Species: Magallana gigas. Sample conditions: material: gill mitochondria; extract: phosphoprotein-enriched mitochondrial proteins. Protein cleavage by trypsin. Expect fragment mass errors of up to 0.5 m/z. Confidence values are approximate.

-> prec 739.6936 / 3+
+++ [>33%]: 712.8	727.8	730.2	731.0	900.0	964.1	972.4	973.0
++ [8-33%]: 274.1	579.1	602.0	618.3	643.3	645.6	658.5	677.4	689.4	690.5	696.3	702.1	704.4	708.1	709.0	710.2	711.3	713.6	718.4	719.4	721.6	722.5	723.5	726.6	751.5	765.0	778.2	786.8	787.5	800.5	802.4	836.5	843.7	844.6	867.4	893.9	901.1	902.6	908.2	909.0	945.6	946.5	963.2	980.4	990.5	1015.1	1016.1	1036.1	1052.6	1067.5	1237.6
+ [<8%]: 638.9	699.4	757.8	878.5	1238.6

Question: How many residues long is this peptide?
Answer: It contains 18 residues.

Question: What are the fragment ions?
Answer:
618.3 y(5)
689.4 y(6)
802.4 y(7)
602.0 y(10)^2
658.5 y(11)^2
751.5 y(12)^2
786.8 y(13)^2
1052.6 y(17)^2
702.1 y(17)^3
274.1 b(2)
902.6 b(7)
765.0 b(12)^2
800.5 b(13)^2
1036.1 b(17)^2
972.4 y(16)^2 or b(16)^2
690.5 y(6) 13C

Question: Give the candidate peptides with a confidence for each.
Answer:
1) LC(cam)QENAWLRDELANTQQK | high, 99%

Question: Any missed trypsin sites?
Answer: No cut occurred after R9, so the count is 1.

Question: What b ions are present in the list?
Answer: b2, b7, b12, b13 and b17.